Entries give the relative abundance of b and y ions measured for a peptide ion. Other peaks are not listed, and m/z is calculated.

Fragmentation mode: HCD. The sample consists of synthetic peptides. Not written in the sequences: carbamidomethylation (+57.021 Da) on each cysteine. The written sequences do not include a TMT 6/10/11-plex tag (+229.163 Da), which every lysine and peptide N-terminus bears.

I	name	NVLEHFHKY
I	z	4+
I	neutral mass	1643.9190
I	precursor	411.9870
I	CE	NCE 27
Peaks
182.081 <4> y1
320.847 <3> y5³⁺
338.703 <5> y3²⁺
344.213 <51> b1
363.861 <1> y6³⁺
369.536 <7> b7³⁺
401.556 <2> y7³⁺
411.737 <8> b5²⁺
412.237 <35> y4²⁺
443.282 <100> b2
480.766 <27> y5²⁺
485.271 <4> b6²⁺
488.622 <9> b8³⁺
539.339 <29> y2
545.288 <50> y6²⁺
553.801 <3> b7²⁺
556.366 <12> b3
601.830 <20> y7²⁺
676.398 <30> y3
685.408 <10> b4
822.467 <2> b5
823.466 <19> y4
969.536 <1> b6

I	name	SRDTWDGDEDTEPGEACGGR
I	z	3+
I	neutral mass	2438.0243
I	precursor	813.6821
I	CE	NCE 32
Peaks
175.119 <2> y1
232.140 <1> y2
237.155 <1> b2²⁺
289.162 <5> y3
294.669 <24> b3²⁺
345.193 <2> b4²⁺
402.177 <34> y8²⁺
438.232 <3> b5²⁺
449.193 <5> y4
495.746 <100> b6²⁺
520.230 <17> y5
524.256 <3> b7²⁺
581.770 <55> b8²⁺
588.330 <3> b3
646.291 <14> b9²⁺
649.272 <3> y6
703.805 <67> b10²⁺
706.294 <10> y7
754.329 <16> b11²⁺
803.346 <84> y8
818.850 <72> b12²⁺
867.376 <2> b13²⁺
895.887 <2> b14²⁺
932.389 <8> y9
960.408 <6> b15²⁺
990.484 <3> b6
995.927 <2> b16²⁺
1033.437 <23> y10
1132.964 <2> b19²⁺
1148.464 <4> y11
1162.533 <2> b8
1277.506 <7> y12
1449.555 <7> y14
1636.692 <2> b12

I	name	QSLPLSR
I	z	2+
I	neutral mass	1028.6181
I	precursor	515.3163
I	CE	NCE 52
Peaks
175.119 <64> y1
262.151 <8> y2
358.229 <55> b1
375.235 <7> y3
445.261 <100> b2
472.288 <21> y4
558.345 <45> b3
585.372 <8> y5

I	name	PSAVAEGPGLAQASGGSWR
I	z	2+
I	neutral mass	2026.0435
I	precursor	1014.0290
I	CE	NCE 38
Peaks
175.119 <32> y1
327.223 <3> b1
361.198 <8> y2
414.255 <56> b2
448.230 <4> y3
485.292 <100> b3
505.252 <4> y4
562.273 <11> y5
584.361 <80> b4
649.305 <13> y6
655.398 <56> b5
720.342 <13> y7
784.440 <53> b6
841.462 <30> b7
848.401 <10> y8
919.438 <14> y9
938.514 <1> b8
995.536 <18> b9
1032.522 <4> y10
1089.544 <4> y11
1108.620 <10> b10
1179.657 <8> b11
1186.596 <19> y12
1243.618 <49> y13
1307.716 <5> b12
1372.660 <14> y14
1378.753 <1> b13
1443.698 <23> y15
1542.766 <9> y16
1613.803 <5> y17
1700.835 <3> y18

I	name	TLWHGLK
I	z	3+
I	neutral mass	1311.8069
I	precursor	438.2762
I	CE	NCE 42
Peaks
331.218 <92> b1
342.224 <12> y4²⁺
376.276 <59> y1
384.224 <8> b4²⁺
412.734 <6> b5²⁺
444.302 <100> b2
489.360 <22> y2
546.381 <81> y3
630.381 <20> b3
683.440 <7> y4
767.440 <1> b4

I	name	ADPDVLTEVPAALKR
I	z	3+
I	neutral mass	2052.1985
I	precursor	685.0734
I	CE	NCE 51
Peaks
175.119 <21> y1
301.207 <19> b1
416.234 <91> b2
442.798 <4> y6²⁺
492.332 <1> y7²⁺
513.287 <5> b3
532.377 <2> y2
628.314 <100> b4
716.498 <1> y4
727.382 <24> b5
787.535 <2> y5
840.466 <5> b6
884.588 <10> y6
983.656 <2> y7
1213.747 <1> y9

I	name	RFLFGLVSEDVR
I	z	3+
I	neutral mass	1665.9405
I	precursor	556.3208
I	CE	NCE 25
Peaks
175.119 <3> y1
274.187 <100> y2
389.214 <1> y3
482.303 <3> b6²⁺
531.837 <5> b7²⁺
575.353 <1> b8²⁺
605.289 <3> y5
639.874 <2> b9²⁺
697.388 <95> b10²⁺
704.357 <1> y6
746.922 <2> b11²⁺

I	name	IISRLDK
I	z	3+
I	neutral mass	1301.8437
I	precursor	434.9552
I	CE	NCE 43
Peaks
343.254 <64> b1
350.239 <20> b4²⁺
376.276 <100> y1
406.781 <2> b5²⁺
424.264 <5> y5²⁺
456.338 <30> b2
464.295 <21> b6²⁺
480.806 <10> y6²⁺
491.303 <35> y2
543.370 <12> b3
604.387 <15> y3